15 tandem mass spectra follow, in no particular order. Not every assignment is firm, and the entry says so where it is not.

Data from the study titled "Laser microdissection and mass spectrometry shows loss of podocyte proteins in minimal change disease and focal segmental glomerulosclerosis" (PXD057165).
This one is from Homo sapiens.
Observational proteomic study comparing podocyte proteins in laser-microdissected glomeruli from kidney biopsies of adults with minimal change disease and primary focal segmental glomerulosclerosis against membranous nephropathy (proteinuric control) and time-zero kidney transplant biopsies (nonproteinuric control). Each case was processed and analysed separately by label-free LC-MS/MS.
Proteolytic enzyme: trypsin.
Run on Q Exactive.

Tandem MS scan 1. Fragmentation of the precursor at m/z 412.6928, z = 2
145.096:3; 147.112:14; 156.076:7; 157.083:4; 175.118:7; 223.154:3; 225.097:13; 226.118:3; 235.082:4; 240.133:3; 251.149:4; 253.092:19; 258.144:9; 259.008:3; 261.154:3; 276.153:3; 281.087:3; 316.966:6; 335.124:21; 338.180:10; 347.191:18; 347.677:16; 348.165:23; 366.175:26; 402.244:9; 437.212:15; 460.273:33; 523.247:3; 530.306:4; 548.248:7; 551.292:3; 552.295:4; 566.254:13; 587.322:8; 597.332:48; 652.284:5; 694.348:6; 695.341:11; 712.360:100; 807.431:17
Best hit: ATEDFNK
Chance of being right: 0.90
Source protein: Fibrillin-1 (FBN1, P35555)
Explained peaks:
m/z 145.096: a2
m/z 147.112: y1
m/z 261.154: y2
m/z 523.247: y4
m/z 652.284: y5

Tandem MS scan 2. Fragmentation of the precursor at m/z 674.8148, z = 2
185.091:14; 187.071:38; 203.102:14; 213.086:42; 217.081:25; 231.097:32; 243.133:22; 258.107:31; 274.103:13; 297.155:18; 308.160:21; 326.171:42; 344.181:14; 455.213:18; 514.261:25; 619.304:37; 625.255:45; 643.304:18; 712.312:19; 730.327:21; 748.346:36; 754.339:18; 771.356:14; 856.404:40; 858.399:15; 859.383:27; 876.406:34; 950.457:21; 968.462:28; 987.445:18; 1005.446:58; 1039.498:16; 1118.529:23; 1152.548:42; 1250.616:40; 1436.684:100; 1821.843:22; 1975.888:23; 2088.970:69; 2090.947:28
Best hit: ETIEQEKQAGES
Chance of being right: 0.90
Source protein: Thymosin beta-4 (TMSB4X, P62328)
Explained peaks:
m/z 187.071: internal-GE
m/z 203.102: a2
m/z 213.086: b2-H2O
m/z 217.081: y2-H2O
m/z 231.097: b2
m/z 243.133: internal-IE
m/z 258.107: internal-EQ
m/z 274.103: y3-H2O
m/z 326.171: b3-H2O
m/z 344.181: b3
m/z 455.213: b4-H2O
m/z 514.261: internal-QEKQ
m/z 619.304: y6
m/z 712.312: b6-H2O
m/z 730.327: b6
m/z 748.346: y7
m/z 858.399: y8-H2O
m/z 859.383: y8-NH3
m/z 876.406: y8
m/z 968.462: b8-H2O
m/z 987.445: y9-H2O
m/z 1005.446: y9
m/z 1039.498: b9-H2O
m/z 1118.529: y10

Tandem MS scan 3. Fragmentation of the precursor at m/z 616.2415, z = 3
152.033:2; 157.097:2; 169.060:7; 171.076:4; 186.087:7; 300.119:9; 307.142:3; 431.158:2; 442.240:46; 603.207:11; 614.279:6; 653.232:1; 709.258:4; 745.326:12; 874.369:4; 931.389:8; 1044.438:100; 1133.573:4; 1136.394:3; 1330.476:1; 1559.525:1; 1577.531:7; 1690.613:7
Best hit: GVLC(cam)SGHGEC(cam)HC(cam)GEC(cam)K
Chance of being right: 0.90
Source protein: Integrin beta-5 (ITGB5, P18084)
Explained peaks:
m/z 157.097: b2
m/z 307.142: y2
m/z 653.232: y5
m/z 709.258: y12²⁺
m/z 1136.394: y9
m/z 1330.476: y11
m/z 1559.525: y13-H2O
m/z 1577.531: y13
m/z 1690.613: y14

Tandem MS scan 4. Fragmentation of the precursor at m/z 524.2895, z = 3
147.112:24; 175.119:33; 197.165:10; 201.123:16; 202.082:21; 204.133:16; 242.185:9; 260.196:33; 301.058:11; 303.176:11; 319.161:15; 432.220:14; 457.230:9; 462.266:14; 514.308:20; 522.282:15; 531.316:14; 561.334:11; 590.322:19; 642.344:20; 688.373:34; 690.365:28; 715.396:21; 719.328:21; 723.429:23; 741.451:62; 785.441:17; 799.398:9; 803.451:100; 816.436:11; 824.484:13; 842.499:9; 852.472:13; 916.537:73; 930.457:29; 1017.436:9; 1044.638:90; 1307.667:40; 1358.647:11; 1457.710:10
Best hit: VKGEIDIQGQQSLR
Chance of being right: 0.90
Source protein: Ras association domain-containing protein 8 (RASSF8, Q8NHQ8)
Explained peaks:
m/z 175.119: y1
m/z 642.344: b6
m/z 688.373: y6
m/z 690.365: b13-NH3²⁺
m/z 799.398: y7-NH3
m/z 816.436: y7

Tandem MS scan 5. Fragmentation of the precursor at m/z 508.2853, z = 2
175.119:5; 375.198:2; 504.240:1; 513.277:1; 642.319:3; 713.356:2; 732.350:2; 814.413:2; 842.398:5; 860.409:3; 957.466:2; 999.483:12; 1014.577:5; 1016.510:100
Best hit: RQLDEAKR
Chance of being right: 0.90
Source protein: Putative E3 ubiquitin-protein ligase UNKL (UNKL, Q9H9P5)
Explained peaks:
m/z 175.119: y1
m/z 513.277: b4
m/z 642.319: b5
m/z 713.356: b6

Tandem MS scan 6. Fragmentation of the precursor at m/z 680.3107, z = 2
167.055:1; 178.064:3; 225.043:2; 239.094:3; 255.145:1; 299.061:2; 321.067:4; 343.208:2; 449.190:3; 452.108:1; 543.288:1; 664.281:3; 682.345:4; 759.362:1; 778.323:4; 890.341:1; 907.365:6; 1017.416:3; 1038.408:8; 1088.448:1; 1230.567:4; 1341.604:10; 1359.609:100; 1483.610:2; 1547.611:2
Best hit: EGREESEAEAPR
Chance of being right: 0.90
Source protein: Nestin (NES, P48681)
Explained peaks:
m/z 255.145: y2-NH3
m/z 343.208: y3
m/z 543.288: y5
m/z 759.362: y7
m/z 1017.416: b9
m/z 1088.448: b10
m/z 1230.567: y11
m/z 1359.609: precursor

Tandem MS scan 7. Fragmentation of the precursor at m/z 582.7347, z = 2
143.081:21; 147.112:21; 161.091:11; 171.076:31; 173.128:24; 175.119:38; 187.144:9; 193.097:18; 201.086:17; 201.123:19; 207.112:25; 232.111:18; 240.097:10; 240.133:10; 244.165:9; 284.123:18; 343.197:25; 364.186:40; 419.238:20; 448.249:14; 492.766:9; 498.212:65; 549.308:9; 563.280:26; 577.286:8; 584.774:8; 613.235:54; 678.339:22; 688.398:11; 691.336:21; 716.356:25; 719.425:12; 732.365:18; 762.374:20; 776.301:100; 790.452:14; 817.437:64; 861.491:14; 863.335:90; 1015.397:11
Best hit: (ac)-ASTSYDYC(cam)R
Chance of being right: 0.99
Source protein: Bone marrow stromal antigen 2 (BST2, Q10589)
Explained peaks:
m/z 175.119: y1
m/z 201.086: b2
m/z 284.123: b3-H2O
m/z 498.212: y3
m/z 613.235: y4
m/z 776.301: y5
m/z 863.335: y6

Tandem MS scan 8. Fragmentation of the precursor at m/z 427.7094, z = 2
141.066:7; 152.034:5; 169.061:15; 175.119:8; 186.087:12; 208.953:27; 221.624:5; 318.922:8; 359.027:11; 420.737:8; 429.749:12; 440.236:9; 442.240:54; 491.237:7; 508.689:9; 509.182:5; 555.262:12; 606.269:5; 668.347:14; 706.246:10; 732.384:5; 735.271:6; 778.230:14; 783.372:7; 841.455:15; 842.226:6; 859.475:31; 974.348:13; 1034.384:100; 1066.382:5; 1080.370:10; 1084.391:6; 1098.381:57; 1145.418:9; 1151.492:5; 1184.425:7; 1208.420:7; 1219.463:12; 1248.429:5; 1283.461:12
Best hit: ADLDHQR
Chance of being right: 0.90
Source protein: Ras-related protein R-Ras2 (RRAS2, P62070)
Explained peaks:
m/z 169.061: b2-H2O
m/z 175.119: y1
m/z 440.236: y3
m/z 555.262: y4
m/z 668.347: y5
m/z 783.372: y6

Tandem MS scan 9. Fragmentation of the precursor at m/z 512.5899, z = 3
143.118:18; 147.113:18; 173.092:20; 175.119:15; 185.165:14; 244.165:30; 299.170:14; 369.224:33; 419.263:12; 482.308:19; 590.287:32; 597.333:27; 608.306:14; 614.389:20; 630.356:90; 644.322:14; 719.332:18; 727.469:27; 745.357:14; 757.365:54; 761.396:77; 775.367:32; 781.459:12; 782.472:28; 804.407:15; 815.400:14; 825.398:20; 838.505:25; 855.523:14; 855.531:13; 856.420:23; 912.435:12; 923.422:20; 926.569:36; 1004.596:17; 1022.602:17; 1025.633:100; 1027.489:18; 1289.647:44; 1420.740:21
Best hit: LKEGDTMMGQQVAK
Chance of being right: 0.90
Source protein: Prostaglandin reductase 1 (PTGR1, Q14914)
Explained peaks:
m/z 147.113: y1
m/z 299.170: internal-QVA
m/z 630.356: y6
m/z 644.322: b6
m/z 761.396: y7
m/z 775.367: b7

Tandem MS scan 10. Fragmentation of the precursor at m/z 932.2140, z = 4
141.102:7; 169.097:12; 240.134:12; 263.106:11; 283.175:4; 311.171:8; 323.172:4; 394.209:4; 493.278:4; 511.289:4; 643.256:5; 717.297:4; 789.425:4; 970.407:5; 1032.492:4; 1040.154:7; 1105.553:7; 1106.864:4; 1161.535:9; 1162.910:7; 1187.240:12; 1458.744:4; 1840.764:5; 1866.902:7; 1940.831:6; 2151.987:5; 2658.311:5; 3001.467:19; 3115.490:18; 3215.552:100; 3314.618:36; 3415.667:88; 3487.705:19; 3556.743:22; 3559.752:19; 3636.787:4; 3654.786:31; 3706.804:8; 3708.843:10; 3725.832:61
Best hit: APAATVVDVDEVRGSGEEGTEVVALLESERPEEGTK
Chance of being right: 0.90
Source protein: Podocin (NPHS2, Q9NP85)
Explained peaks:
m/z 141.102: a2
m/z 169.097: b2
m/z 240.134: b3
m/z 283.175: a4
m/z 311.171: b4
m/z 394.209: b5-H2O
m/z 493.278: b6-H2O
m/z 511.289: b6
m/z 1032.492: y9
m/z 1105.553: y31³⁺
m/z 1161.535: y10
m/z 1162.910: y33³⁺
m/z 1458.744: y13
m/z 2151.987: b22-NH3
m/z 2658.311: y25
m/z 3001.467: y28
m/z 3215.552: y30
m/z 3314.618: y31
m/z 3415.667: y32
m/z 3636.787: y35-H2O
m/z 3654.786: y35
m/z 3725.832: precursor

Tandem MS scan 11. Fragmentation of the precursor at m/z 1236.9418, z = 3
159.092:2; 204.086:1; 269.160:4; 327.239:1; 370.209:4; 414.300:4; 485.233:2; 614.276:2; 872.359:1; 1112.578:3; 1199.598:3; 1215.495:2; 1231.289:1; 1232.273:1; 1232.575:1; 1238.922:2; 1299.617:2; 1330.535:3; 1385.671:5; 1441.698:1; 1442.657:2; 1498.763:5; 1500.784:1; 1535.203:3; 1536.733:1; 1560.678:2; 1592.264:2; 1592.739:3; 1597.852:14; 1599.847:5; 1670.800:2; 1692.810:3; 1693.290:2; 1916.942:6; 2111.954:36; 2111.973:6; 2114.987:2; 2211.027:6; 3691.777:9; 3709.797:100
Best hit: KVVSLNGELGDSWIVPLDNLTKDDLDEEEDTHL
Chance of being right: 0.90
Source protein: Podocalyxin (PODXL, O00592)
Explained peaks:
m/z 159.092: Imm-W
m/z 269.160: y2
m/z 327.239: b3
m/z 370.209: y3
m/z 485.233: y4
m/z 614.276: y5
m/z 872.359: y7
m/z 1112.578: b11
m/z 1215.495: y10
m/z 1330.535: y11
m/z 1441.698: y25²⁺
m/z 1597.852: b15
m/z 2111.954: y18
m/z 2211.027: y19

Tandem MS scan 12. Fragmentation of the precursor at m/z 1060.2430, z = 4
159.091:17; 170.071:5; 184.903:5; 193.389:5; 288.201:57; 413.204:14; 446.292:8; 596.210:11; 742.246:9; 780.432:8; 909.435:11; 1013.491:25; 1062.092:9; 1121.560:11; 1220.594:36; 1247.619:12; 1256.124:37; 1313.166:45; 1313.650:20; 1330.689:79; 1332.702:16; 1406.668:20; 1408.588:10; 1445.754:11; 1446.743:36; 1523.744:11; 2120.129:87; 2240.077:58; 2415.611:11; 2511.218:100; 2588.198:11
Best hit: GTC(cam)NYYANSYSFWLATVDVSDM(ox)FSKPQSETLKAGDLR
Chance of being right: 0.55
Explained peaks:
m/z 159.091: Imm-W
m/z 288.201: y2
m/z 596.210: b5
m/z 742.246: b6-NH3
m/z 1013.491: y18²⁺
m/z 1220.594: y22²⁺
m/z 1256.124: y23²⁺
m/z 2240.077: y20
m/z 2511.218: y23

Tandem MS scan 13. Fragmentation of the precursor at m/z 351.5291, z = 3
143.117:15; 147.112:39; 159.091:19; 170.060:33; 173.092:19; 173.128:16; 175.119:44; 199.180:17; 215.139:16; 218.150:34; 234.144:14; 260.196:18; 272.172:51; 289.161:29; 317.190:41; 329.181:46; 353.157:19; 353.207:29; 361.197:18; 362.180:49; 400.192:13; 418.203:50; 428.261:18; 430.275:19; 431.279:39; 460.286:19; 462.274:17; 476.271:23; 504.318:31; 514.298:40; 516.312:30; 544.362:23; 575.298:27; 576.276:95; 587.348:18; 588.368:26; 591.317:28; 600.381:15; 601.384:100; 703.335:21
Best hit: QIHVDIEAK
Chance of being right: 0.90
Source protein: Utrophin (UTRN, P46939)
Explained peaks:
m/z 147.112: y1
m/z 218.150: y2
m/z 329.181: y3-H2O
m/z 361.197: b3-H2O
m/z 362.180: b3-NH3
m/z 575.298: y5
m/z 576.276: b5-NH3

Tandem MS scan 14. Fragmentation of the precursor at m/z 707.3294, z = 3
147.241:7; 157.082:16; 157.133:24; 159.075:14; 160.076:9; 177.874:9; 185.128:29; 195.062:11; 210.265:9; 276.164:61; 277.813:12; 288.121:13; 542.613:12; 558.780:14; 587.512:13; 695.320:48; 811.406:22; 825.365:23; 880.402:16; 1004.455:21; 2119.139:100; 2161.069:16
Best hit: LASAEMQGSELQVTM(ox)HDTR
Chance of being right: 0.60
Explained peaks:
m/z 157.133: a2
m/z 159.075: internal-AS
m/z 185.128: b2
m/z 276.164: y2
m/z 558.780: y9²⁺
m/z 695.320: y12²⁺
m/z 811.406: y7-CH4SO
m/z 880.402: y15-H2O²⁺

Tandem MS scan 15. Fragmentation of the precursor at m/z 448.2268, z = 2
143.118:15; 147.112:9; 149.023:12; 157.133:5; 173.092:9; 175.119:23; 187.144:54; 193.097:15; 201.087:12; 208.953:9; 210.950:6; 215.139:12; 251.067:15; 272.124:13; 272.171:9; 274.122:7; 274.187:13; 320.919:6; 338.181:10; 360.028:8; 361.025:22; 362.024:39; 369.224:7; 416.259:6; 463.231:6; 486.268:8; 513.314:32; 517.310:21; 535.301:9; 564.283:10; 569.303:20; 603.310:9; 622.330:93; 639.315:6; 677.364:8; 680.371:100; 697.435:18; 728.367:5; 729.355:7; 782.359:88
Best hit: IC(cam)SFNVR
Chance of being right: 0.99
Source protein: Deoxyribonuclease gamma (DNASE1L3, Q13609)
Explained peaks:
m/z 175.119: y1
m/z 274.122: b2
m/z 274.187: y2
m/z 535.301: y4
m/z 622.330: y5
m/z 782.359: y6